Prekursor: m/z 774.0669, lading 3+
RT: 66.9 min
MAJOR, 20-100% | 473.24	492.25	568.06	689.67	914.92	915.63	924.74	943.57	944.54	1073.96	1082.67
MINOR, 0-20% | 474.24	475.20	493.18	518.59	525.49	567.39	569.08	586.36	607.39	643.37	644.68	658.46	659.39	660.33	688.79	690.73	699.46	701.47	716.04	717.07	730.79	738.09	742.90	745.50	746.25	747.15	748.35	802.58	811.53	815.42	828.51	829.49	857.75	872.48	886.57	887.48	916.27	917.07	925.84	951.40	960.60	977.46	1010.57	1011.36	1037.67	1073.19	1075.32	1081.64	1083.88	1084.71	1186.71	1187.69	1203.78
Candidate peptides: {"[+229.1629]-AGDLLEDAGDVAK[+229.1629]DAMDR": "99%"}
Chemical formula: C91[13C]8H164N24[15N]2O35S
Mass error: +0.3 ppm
Bond coverage: 11 of 17
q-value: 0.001
Fragment matches:
492.25	y4
607.39	y5
568.06	y8^2
689.67	y11^2
747.15	y12^2
924.74	y15^2
1010.57	y17^2
473.24	b3
586.36	b4
699.46	b5
828.51	b6
943.57	b7
1186.71	b10
643.37	b11^2
857.75	b13^2
914.92	b14^2
1073.96	b17^2
738.09	y12-H2O^2
493.18	y4 M+1
829.49	b6 M+1
944.54	b7 M+1
1187.69	b10 M+1

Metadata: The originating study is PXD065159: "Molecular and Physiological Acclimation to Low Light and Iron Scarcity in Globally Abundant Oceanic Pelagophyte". Sample from Pelagomonas calceolata. Sample details: strain: CCMP1756; material: cells; medium: Aquil synthetic seawater; mixed conditions: iron replete, deplete and resupply at high and low light, day and night, plus pooled reference; fraction: 3. Protein digestion was performed with trypsin. The instrument in this experiment was LTQ Orbitrap Velos; ions were fragmented by CID. Fragment tolerance: 0.5 m/z.